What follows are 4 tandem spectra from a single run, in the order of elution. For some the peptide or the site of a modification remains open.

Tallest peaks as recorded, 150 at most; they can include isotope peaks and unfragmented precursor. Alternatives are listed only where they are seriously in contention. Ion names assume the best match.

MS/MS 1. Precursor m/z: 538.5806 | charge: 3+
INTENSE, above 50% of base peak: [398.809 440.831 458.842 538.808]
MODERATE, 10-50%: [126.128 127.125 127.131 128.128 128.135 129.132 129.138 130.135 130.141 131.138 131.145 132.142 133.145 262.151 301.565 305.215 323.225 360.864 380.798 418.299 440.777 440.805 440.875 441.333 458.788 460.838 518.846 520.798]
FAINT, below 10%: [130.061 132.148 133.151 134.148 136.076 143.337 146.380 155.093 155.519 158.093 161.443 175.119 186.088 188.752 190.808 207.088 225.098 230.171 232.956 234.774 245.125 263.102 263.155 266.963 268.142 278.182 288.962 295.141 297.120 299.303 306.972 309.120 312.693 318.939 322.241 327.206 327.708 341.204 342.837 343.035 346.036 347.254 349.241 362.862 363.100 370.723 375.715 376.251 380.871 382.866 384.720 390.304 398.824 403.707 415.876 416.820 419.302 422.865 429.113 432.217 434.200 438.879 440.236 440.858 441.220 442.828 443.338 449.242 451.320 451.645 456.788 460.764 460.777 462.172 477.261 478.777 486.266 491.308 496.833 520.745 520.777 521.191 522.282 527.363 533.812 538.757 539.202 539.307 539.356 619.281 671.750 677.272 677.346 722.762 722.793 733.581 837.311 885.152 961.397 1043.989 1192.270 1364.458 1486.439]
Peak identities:
mz,ion
262.151,y2
305.215,whole tag
418.299,b1
127.131,tag reporter
132.142,tag reporter
127.125,tag reporter
129.138,tag reporter
128.135,tag reporter
130.135,tag reporter
131.145,tag reporter
129.132,tag reporter
131.138,tag reporter
133.145,tag reporter
130.141,tag reporter
126.128,tag reporter
128.128,tag reporter
133.151,tag reporter
134.148,tag reporter
132.148,tag reporter
175.119,y1
390.304,a1
341.204,b4-H3PO4 2+
384.720,b5-H3PO4 2+
312.693,b3-H3PO4 2+
619.281,y6
158.093,y1-NH3
263.155,y2 M+1
449.242,b6-H3PO4 2+
521.191,y10-H2O 2+
245.125,y2-NH3
278.182,b2 2+
961.397,y10-H3PO4
527.363,a2
434.200,y4
419.302,b1 M+1
Interpretation: [+304.2071]-LHS[+79.9663]GSEGQGDSR
How sure: very high, 98%
Modifications: a TMTpro tag on the N-terminus and phosphorylation on S3
Mass error: +2.0 ppm
Cleavages seen: 6 of 11

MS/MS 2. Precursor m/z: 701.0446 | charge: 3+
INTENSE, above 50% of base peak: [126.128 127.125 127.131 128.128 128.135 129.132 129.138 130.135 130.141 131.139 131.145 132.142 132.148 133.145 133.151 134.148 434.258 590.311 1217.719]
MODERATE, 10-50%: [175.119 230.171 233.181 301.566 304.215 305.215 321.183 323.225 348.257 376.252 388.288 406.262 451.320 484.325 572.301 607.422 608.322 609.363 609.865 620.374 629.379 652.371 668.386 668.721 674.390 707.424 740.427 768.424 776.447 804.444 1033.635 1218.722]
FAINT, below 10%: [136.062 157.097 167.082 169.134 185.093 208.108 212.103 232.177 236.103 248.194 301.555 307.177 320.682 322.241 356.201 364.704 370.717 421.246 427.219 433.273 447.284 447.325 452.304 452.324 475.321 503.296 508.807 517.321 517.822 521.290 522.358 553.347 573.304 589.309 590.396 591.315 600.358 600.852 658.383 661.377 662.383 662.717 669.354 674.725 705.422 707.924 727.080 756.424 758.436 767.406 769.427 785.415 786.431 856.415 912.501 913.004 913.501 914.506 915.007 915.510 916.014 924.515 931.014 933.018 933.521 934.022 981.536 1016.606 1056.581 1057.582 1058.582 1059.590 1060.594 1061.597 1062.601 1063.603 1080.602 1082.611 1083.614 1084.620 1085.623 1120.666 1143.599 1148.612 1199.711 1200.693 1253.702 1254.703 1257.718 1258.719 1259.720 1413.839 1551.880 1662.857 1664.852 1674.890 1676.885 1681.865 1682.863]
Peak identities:
mz,ion
129.132,tag reporter
132.148,tag reporter
129.138,tag reporter
128.128,tag reporter
130.135,tag reporter
133.151,tag reporter
134.148,tag reporter
130.141,tag reporter
128.135,tag reporter
133.145,tag reporter
127.131,tag reporter
132.142,tag reporter
131.145,tag reporter
131.139,tag reporter
126.128,tag reporter
127.125,tag reporter
590.311,b3-H3PO4
434.258,b1
1217.719,y8
609.363,y8 2+
451.320,y1
305.215,whole tag
304.215,y2 2+
607.422,y2
609.865,y8 2+ M+1
1218.722,y8 M+1
406.262,a1
1033.635,y6
707.424,y10 2+
668.386,parent-H3PO4 3+
668.721,parent-H3PO4 3+ M+1
517.321,y6 2+
590.396,y2-NH3
521.290,b2
1199.711,y8-H2O
591.315,b3-H3PO4 M+1
786.431,b5-H3PO4
1200.693,y8-NH3
600.358,y8-H2O 2+
1413.839,y10
452.324,y1 M+1
427.219,int. PTLD
1120.666,y7
508.807,y6-NH3 2+
707.924,y10 2+ M+1
1016.606,y6-NH3
517.822,y6 2+ M+1
705.422,y3-NH3
600.852,y8-NH3 2+
Interpretation: [+304.2071]-ESS[+79.9663]PVPSPTLDRK[+304.2071]
How sure: very high, 99%
Modifications: a TMTpro tag on the N-terminus, phosphorylation on S3 and a TMTpro tag on K13
Mass error: +0.3 ppm
Cleavages seen: 8 of 12

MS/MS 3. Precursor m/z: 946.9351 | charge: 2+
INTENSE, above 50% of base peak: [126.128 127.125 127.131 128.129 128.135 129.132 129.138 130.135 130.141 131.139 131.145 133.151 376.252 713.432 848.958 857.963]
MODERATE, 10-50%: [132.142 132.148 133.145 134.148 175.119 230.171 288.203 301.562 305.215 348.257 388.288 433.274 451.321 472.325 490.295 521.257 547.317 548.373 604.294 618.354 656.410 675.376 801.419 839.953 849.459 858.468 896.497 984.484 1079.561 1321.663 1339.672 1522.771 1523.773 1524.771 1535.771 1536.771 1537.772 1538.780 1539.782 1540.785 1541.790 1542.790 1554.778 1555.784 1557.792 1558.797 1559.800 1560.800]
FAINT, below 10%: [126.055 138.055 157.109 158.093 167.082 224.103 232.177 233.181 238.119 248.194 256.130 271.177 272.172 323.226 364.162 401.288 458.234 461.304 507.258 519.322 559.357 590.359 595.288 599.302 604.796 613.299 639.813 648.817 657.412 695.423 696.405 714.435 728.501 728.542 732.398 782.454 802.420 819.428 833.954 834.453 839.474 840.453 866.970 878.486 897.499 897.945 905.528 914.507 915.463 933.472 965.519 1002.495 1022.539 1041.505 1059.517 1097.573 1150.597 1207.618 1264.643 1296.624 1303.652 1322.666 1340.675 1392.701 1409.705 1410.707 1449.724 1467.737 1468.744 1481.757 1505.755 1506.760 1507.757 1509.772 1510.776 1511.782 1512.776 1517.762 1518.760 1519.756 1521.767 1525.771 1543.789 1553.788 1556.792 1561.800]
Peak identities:
mz,ion
130.141,tag reporter
128.135,tag reporter
128.129,tag reporter
127.131,tag reporter
713.432,y7
131.145,tag reporter
131.139,tag reporter
376.252,b1
127.125,tag reporter
129.138,tag reporter
130.135,tag reporter
129.132,tag reporter
133.151,tag reporter
126.128,tag reporter
133.145,tag reporter
132.148,tag reporter
132.142,tag reporter
134.148,tag reporter
175.119,y1
305.215,whole tag
896.497,y10-H3PO4
348.257,a1
618.354,b5
547.317,b4
801.419,b8-H3PO4
675.376,b6
656.410,y6
433.274,b2
490.295,b3
288.203,y2
472.325,y4
732.398,b7
401.288,y3
590.359,a5
897.499,y10-H3PO4 M+1
915.463,b10-H3PO4
714.435,y7 M+1
158.093,y1-NH3
782.454,y8-H3PO4
271.177,y2-NH3
695.423,y7-H2O
839.474,y9-H3PO4
802.420,b8-H3PO4 M+1
696.405,y7-NH3
256.130,int. PSA
559.357,y5
519.322,a4
657.412,y6 M+1
238.119,int. PSA-H2O
157.109,y1-H2O
897.945,parent-H3PO4 2+
Interpretation: [+304.2071]-AGGGAGGS[+79.9663]GGS[+79.9663]GPSAILR
How sure: very high, 99%
Modifications: a TMTpro tag on the N-terminus, phosphorylation on S8 and phosphorylation on S11
Mass error: +2.2 ppm
Cleavages seen: 14 of 17

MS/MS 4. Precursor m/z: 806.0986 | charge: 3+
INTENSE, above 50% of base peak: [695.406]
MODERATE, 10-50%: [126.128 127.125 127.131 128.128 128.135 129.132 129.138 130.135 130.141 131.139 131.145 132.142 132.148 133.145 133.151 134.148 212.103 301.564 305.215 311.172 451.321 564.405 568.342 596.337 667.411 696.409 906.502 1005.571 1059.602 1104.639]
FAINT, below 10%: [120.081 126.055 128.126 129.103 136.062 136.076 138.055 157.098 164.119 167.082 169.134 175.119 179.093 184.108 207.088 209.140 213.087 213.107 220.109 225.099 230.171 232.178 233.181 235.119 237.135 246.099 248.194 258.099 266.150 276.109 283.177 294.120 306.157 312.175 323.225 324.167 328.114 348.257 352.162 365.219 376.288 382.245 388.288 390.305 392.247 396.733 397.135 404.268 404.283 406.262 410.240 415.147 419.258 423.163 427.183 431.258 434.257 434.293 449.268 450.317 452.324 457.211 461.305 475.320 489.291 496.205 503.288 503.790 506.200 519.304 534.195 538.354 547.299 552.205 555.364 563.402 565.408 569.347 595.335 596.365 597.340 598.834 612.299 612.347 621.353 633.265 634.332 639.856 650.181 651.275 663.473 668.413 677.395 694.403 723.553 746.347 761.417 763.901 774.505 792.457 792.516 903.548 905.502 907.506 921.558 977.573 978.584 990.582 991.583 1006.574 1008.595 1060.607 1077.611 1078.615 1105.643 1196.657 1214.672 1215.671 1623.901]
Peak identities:
mz,ion
695.406,b4
596.337,b3
451.321,y1
126.128,tag reporter
212.103,int. PN
128.128,tag reporter
130.141,tag reporter
130.135,tag reporter
132.148,tag reporter
129.138,tag reporter
133.151,tag reporter
127.131,tag reporter
133.145,tag reporter
131.139,tag reporter
132.142,tag reporter
131.145,tag reporter
128.135,tag reporter
134.148,tag reporter
127.125,tag reporter
129.132,tag reporter
564.405,y2
906.502,b6
311.172,int. VPN
696.409,b4 M+1
1005.571,b7
667.411,a4
568.342,a3
1104.639,b8
305.215,whole tag
663.473,y3
392.247,b1
990.582,y6-H2O
237.135,int. VH
1077.611,y7-H3PO4
449.268,b2
597.340,b3 M+1
452.324,y1 M+1
1105.643,b8 M+1
410.240,int. VPNV
907.506,b6 M+1
1006.574,b7 M+1
547.299,int. PNVVH
792.516,y4
977.573,a7
209.140,int. VH-CO
903.548,y5-H2O
120.081,imm F
184.108,int. PN-CO
921.558,y5
565.408,y2 M+1
569.347,a3 M+1
991.583,y6-H2O M+1
668.413,a4 M+1
621.353,b9 2+
1078.615,y7-H3PO4 M+1
612.347,b9-H2O 2+
312.175,int. VPN M+1
213.107,int. PN M+1
1215.671,y8-H3PO4 M+1
1008.595,y6
978.584,a7 M+1
434.293,y1-NH3
763.901,b12-H3PO4 2+
1623.901,y12-H3PO4
677.395,b4-H2O
128.126,tag reporter
1214.672,y8-H3PO4
792.457,b5
774.505,y4-H2O
431.258,b2-H2O
Interpretation: [+304.2071]-SGFVPNVVHS[+79.9663]SEEVIK[+304.2071]
How sure: low, 60%
Also possible: [+304.2071]-SGFVPNVVHSS[+79.9663]EEVIK[+304.2071] - low, 40%
The doubt is over which residue is modified.

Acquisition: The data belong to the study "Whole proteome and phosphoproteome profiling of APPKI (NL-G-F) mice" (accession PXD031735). Species of origin: Mus musculus. Conditions of this sample: material: brain. Cleaved with trypsin. Instrument: Q Exactive HF (fragmentation by HCD).